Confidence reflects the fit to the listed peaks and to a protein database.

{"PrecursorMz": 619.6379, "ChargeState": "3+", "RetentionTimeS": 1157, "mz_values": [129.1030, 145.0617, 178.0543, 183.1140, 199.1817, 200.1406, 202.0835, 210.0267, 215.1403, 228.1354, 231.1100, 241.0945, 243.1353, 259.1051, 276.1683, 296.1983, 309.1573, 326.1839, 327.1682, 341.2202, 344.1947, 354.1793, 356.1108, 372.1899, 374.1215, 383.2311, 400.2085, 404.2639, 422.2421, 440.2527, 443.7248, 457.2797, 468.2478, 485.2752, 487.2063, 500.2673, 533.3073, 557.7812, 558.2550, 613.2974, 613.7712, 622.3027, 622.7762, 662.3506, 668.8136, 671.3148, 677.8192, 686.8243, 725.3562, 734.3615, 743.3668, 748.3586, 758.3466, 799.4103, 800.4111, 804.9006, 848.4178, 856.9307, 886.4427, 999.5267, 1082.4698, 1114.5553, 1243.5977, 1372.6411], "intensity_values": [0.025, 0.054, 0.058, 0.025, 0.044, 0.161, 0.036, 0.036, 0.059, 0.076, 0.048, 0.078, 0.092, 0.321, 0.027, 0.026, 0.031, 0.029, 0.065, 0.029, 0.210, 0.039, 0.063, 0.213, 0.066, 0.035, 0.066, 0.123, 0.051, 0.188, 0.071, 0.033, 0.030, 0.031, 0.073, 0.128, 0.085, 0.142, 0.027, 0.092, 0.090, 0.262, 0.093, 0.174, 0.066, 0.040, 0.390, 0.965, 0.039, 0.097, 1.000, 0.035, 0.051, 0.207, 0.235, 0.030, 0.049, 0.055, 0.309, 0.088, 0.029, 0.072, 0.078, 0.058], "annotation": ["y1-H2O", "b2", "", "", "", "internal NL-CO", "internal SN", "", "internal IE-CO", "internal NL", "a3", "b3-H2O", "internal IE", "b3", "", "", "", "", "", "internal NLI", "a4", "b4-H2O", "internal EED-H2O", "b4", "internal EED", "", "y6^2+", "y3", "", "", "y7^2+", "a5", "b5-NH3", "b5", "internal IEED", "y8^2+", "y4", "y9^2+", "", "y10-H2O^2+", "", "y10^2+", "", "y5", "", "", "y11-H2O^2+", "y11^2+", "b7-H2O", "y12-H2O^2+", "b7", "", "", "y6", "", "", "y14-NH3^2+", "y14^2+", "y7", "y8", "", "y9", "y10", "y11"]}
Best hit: GSNLIEEDLSHEETRK
Certainty: very strong
Chemical formula: C76H125N23O31 | Monoisotopic mass: 1855.8912 Da | Error: +0.4 ppm | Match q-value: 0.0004 | Protein: Pre-heme d1 synthase (moaA, Q1Q045) | Position in protein: 220-235 | Neutral mass: 1855.892 Da

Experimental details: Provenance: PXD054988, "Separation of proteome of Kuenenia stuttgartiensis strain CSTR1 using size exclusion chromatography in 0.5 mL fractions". In terms of species, the sample is from Candidatus Kuenenia stuttgartensis. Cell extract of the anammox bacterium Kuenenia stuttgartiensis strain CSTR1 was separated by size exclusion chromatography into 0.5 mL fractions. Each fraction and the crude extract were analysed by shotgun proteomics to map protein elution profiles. Sample details: run type: fraction series; strain: CSTR1; material: cell extract; extract: size exclusion fraction F18 (0.5 mL); fraction: F18. enzyme=trypsin. Spectra were recorded on Orbitrap Fusion using HCD fragmentation.